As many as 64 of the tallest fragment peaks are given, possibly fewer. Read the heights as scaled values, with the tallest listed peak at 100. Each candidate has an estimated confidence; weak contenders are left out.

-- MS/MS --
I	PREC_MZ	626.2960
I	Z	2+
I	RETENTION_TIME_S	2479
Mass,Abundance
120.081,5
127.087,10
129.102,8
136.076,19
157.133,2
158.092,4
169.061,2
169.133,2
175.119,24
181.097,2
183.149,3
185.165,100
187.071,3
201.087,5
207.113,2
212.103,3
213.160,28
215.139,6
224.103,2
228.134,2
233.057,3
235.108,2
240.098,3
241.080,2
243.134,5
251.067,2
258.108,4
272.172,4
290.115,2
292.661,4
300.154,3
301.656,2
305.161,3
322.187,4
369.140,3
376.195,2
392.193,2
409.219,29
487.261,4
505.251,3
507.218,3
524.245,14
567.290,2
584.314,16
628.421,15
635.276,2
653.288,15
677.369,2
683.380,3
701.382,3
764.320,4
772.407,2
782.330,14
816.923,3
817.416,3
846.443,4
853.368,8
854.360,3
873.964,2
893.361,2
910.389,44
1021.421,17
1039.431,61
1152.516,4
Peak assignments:
  175.119 y1 +R
  322.187 y2 +F
  409.219 y3 +S
  524.245 y4 +D
  653.288 y5 +E
  782.330 y6 +E
  853.368 y7 +A
  910.389 y8 +G
  1039.431 y9 +E
  1152.516 y10 +I
  213.160 b2 +VI
  158.092 y1-NH3
  305.161 y2-NH3
  392.193 y3-NH3
  507.218 y4-NH3
  635.276 y5-H2O
  764.320 y6-H2O
  893.361 y8-NH3
  1021.421 y9-H2O
  185.165 a2
  169.061 int EG-H2O
  187.071 int EG
  201.087 int AE
  207.113 int SF-CO
  215.139 int IE-CO
  235.108 int SF
  240.098 int EGA-H2O
  243.134 int IE
  258.108 int EGA
  300.154 int IEG
  120.081 imm. F
Suggested sequence: VIEGAEEDSFR
Probability: 0.99
Lower-ranked matches: nothing close
Modifications: none
Formula: C53H82N14O21
Error: -0.4 ppm
Intensity explained: 75%
Backbone bonds with an ion: 10 of 10
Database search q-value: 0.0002
Protein match: Signal recognition particle subunit SRP72 (PTSG_00912, F2TXU8)
Residues: 88-98
Taxon: Salpingoeca rosetta
Measured neutral mass: 1250.577 Da
Stretches of unproven order: none

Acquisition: Enzyme used for proteolysis: trypsin.